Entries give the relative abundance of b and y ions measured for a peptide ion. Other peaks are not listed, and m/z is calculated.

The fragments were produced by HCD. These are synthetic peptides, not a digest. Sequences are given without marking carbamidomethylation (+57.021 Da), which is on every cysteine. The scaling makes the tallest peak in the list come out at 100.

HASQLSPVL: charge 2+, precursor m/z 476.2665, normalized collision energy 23
132.102 , 24.00 y1
209.103 , 4.00 b2
231.170 , 3.00 y2
269.143 , 1.00 b5^2
312.659 , 18.01 b6^2
328.223 , 62.99 y3
361.185 , 32.01 b7^2
410.719 , 13.00 b8^2
415.255 , 8.00 y4
424.194 , 5.00 b4
537.278 , 18.01 b5
624.310 , 100.00 b6
721.363 , 1.00 b7
820.431 , 48.00 b8

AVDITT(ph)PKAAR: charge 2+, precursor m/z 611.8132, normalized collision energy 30
171.113 , 21.00 b2
175.119 , 8.00 y1
246.156 , 6.00 y2
286.140 , 66.02 b3
317.193 , 8.00 y3
362.181 , 2.00 y6^2
399.224 , 15.00 b4
412.705 , 12.00 y7^2
469.247 , 33.01 y8^2
500.271 , 7.00 b5
526.760 , 62.99 y9^2
542.341 , 100.00 y5
576.295 , 15.00 y10^2
723.355 , 5.00 y6
824.403 , 33.01 y7
937.487 , 11.00 y8
977.470 , 3.00 b9
1052.514 , 25.00 y9

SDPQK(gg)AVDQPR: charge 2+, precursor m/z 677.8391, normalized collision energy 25
272.172 , 5.00 y2
400.230 , 5.00 y3
428.178 , 1.00 b4
515.257 , 5.00 y4
576.810 , 100.00 y9^2
614.326 , 5.00 y5
634.323 , 2.00 y10^2
670.315 , 4.00 b5
685.363 , 12.00 y6
741.353 , 2.00 b6
840.421 , 3.00 b7
927.501 , 5.00 y7
955.448 , 2.00 b8
1055.559 , 1.00 y8
1083.506 , 3.00 b9
1152.612 , 1.00 y9

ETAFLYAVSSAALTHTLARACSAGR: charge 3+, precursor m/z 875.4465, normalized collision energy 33
175.119 , 8.00 y1
231.098 , 3.00 b2
302.135 , 15.00 b3
390.210 , 2.00 y4
449.203 , 8.00 b4
562.287 , 6.00 b5
600.307 , 3.00 y11^2
650.831 , 3.00 y12^2
707.373 , 8.00 y13^2
742.891 , 7.00 y14^2
778.410 , 12.00 y15^2
821.926 , 16.00 y16^2
848.416 , 5.00 y8
865.442 , 62.99 y17^2
914.976 , 37.01 y18^2
950.495 , 73.00 y19^2
1002.531 , 3.00 b19^2
1032.026 , 73.00 y20^2
1088.568 , 40.99 y21^2
1140.557 , 3.00 b11
1162.102 , 9.00 y22^2
1197.621 , 11.00 y23^2
1324.678 , 100.00 b13

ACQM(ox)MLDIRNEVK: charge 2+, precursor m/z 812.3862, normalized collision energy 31
147.113 , 58.98 y1
232.075 , 54.98 b2
246.181 , 62.01 y2
360.134 , 40.99 b3
507.169 , 38.99 b4
645.368 , 50.00 y5
689.799 , 14.00 b11^2
696.852 , 24.00 y11^2
751.294 , 22.00 b6
758.452 , 100.00 y6
776.868 , 31.01 y12^2
873.479 , 66.02 y7
986.563 , 60.99 y8
1117.603 , 64.01 y9
1264.639 , 30.00 y10
1378.591 , 26.00 b11
1392.697 , 20.00 y11
1477.660 , 15.00 b12

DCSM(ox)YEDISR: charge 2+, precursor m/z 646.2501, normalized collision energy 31
175.119 , 22.00 y1
262.151 , 34.01 y2
276.065 , 50.98 b2
363.097 , 17.00 b3
375.235 , 33.01 y3
465.205 , 8.00 y7^2
490.262 , 37.99 y4
508.721 , 6.00 y8^2
510.132 , 11.00 b4
588.737 , 11.00 y9^2
619.305 , 56.98 y5
673.196 , 4.00 b5
782.368 , 100.00 y6
929.403 , 32.01 y7
1016.435 , 81.01 y8

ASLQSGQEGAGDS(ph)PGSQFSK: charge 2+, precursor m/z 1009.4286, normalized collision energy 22
147.113 , 13.00 y1
234.145 , 34.01 y2
381.213 , 60.99 y3
400.219 , 43.99 b4
487.251 , 28.00 b5
509.272 , 24.00 y4
596.304 , 17.00 y5
672.331 , 45.00 b7
750.378 , 83.01 y7
801.374 , 60.99 b8
809.823 , 21.00 y16^2
858.395 , 21.00 b9
873.852 , 62.99 y17^2
917.376 , 64.01 y8
929.432 , 62.99 b10
930.394 , 70.02 y18^2
973.910 , 12.00 y19^2
986.454 , 15.00 b11
1032.403 , 13.00 y9
1089.425 , 100.00 y10
1101.481 , 48.00 b12
1160.462 , 31.01 y11
1217.483 , 99.02 y12
1268.479 , 20.00 b13
1346.526 , 37.99 y13
1531.606 , 26.00 y15
1618.638 , 37.99 y16

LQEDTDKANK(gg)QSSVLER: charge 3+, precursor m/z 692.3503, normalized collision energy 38
175.119 , 54.98 y1
242.150 , 50.00 b2
304.162 , 17.00 y2
371.193 , 10.00 b3
417.246 , 34.01 y3
486.219 , 2.00 b4
516.314 , 20.00 y4
530.791 , 3.00 y8^2
587.267 , 1.00 b5
587.812 , 3.00 y9^2
603.346 , 40.99 y5
687.378 , 21.00 y11^2
690.378 , 100.00 y6
744.892 , 7.00 y12^2
795.416 , 12.00 y13^2
818.437 , 62.99 y7
852.929 , 9.00 y14^2
901.426 , 3.00 b8
917.451 , 14.00 y15^2
981.480 , 2.00 y16^2
1015.469 , 4.00 b9
1060.575 , 27.00 y8
1174.617 , 40.99 y9
1245.655 , 45.00 y10
1373.750 , 5.00 y11

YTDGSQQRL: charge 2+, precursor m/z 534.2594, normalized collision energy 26
265.118 , 34.01 b2
288.203 , 5.00 y2
380.145 , 5.00 b3
402.204 , 4.00 y7^2
416.262 , 7.00 y3
437.167 , 1.00 b4
452.728 , 11.00 y8^2
468.712 , 4.00 b8^2
544.320 , 10.00 y4
631.352 , 9.00 y5
688.374 , 30.00 y6
803.401 , 100.00 y7
904.448 , 30.00 y8